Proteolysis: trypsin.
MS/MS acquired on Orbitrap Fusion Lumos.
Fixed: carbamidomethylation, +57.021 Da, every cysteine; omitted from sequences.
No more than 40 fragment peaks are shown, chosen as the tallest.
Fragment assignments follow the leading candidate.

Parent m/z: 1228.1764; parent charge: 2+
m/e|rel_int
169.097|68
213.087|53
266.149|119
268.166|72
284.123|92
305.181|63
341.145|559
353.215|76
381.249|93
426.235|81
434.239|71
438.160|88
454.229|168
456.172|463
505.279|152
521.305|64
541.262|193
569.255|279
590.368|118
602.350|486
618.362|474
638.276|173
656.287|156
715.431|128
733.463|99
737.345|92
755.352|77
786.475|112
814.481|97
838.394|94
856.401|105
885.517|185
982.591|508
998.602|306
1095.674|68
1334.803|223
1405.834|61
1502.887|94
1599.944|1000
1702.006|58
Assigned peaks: {"y17": 1599.944, "b4": 341.145, "y10": 982.591, "y6": 602.350, "b5": 456.172, "b6": 569.255, "y14": 1334.803, "a6": 541.262, "b7-H2O": 638.276, "internal-PAGDI": 454.229, "b7": 656.287, "internal-PPAPAA": 505.279, "y7": 715.431, "internal-PPA": 266.149, "y8": 786.475, "b9": 856.401, "y16": 1502.887, "b9-H2O": 838.394, "internal-ALPV": 381.249, "b8-H2O": 737.345, "b3": 284.123, "b5-H2O": 438.160, "b8": 755.352, "internal-PAAL": 353.215, "internal-PVA": 268.166, "internal-PPAPA": 434.239, "internal-PA": 169.097, "y11": 1095.674, "internal-PAPAAL": 521.305, "y3": 305.181, "y15": 1405.834, "b2": 213.087}
Match: DPAGDISVTPPAPAALPVALPTVASK (confident)
Modified residues: none; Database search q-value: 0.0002; Stretches of unproven order: D1-P2, P13-A15, P17-V18, P21-V23, A24-K26